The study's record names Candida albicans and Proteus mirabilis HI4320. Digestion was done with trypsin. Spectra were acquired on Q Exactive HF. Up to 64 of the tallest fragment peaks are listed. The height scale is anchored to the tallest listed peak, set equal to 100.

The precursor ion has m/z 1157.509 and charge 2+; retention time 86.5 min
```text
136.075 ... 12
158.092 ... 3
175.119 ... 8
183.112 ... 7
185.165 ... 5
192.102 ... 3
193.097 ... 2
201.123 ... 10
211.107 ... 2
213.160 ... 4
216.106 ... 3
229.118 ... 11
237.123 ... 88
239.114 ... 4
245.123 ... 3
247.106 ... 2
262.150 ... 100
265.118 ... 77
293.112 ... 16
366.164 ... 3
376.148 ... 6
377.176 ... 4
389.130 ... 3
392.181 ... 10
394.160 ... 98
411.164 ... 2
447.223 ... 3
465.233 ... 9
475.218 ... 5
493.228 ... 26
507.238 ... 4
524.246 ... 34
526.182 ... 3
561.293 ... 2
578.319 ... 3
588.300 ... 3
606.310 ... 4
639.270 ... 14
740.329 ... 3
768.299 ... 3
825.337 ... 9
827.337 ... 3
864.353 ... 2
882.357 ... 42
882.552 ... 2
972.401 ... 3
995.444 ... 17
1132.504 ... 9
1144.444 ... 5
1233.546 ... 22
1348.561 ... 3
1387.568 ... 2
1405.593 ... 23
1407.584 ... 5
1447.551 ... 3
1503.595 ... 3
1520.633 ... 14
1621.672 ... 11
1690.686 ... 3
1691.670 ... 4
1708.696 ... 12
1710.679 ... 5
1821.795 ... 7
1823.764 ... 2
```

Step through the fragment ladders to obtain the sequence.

The neutral mass of the precursor (m/z 1157.509, 2+) is 2313.003 Da.

For the y series, read from the C-terminus and start from water plus a proton (19.018):
y1 175.119: +156.101 = R
y2 262.150: +87.031 = S
y3 377.176: +115.026 = D
y4 524.246: +147.070 = F
y5 639.270: +115.024 = D
y? 825.337: +186.067 = a gap (could be W, or A + D, or E + G, in either order)
y? 882.357: +57.020 = G
y? 995.444: +113.087 = L/I
y? 1132.504: +137.060 = H
y? 1233.546: +101.042 = T
y? 1348.561: +115.015 = D
y? 1405.593: +57.032 = G
y? 1520.633: +115.040 = tentatively D
y? 1621.672: +101.039 = T
y? 1708.696: +87.024 = S
y? 1821.795: +113.099 = L/I
Gap from the last y ion to MH+: 492.22 = a gap that this step does not resolve

In the b series, reading runs from the N-terminus and begins at a proton (1.007):
b2 265.118: +264.111 = a gap (could be T + Y, in either order)
b3 394.160: +129.042 = E
b4 493.228: +99.068 = V
b5 606.310: +113.082 = L/I

These singly charged ions give only part of the sequence: {264.111}EVLST{115.040}GDTHLG{186.067}DFDSR. Any L could be I.

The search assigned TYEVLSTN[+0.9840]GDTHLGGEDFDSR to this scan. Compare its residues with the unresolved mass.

264.111 = TY (calculated 264.111)
115.040 = N[+0.9840] (calculated 115.027)
186.067 = GE (calculated 186.064)
The peptide's calculated mass is 2313.003 Da.

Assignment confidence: near certain, 99%
Fragment matches: 262.150 y(2); 394.160 b(3); 237.123 a(2); 265.118 b(2); 882.357 y(8); 524.246 y(4); 493.228 b(4); 1405.593 y(13); 1233.546 y(11); 995.444 y(9); 293.112 internal YE; 1520.633 y(14); 639.270 y(5); 1708.696 y(16); 136.075 Y immonium; 229.118 internal EV; 1621.672 y(15); 201.123 internal LS; 392.181 internal YEV; 465.233 a(4); 825.337 y(7); 1132.504 y(10); 175.119 y(1); 183.112 internal LS-18; 1821.795 y(17); 376.148 b(3)-18; 185.165 internal VL-28; 475.218 b(4)-18; 213.160 internal VL; 377.176 y(3); 606.310 b(5); 1691.670 y(16)-17; 239.114 internal TH; 1503.595 y(14)-17; 1348.561 y(12); 158.092 y(1)-17; 588.300 b(5)-18; 245.123 y(2)-17; 578.319 a(5); 389.130 internal TN[+0.9840]GD; 366.164 a(3); 1690.686 y(16)-18; 1387.568 y(13)-18; 411.164 internal GDTH; 247.106 b(2)-18; 864.353 y(8)-18; 211.107 internal EV-18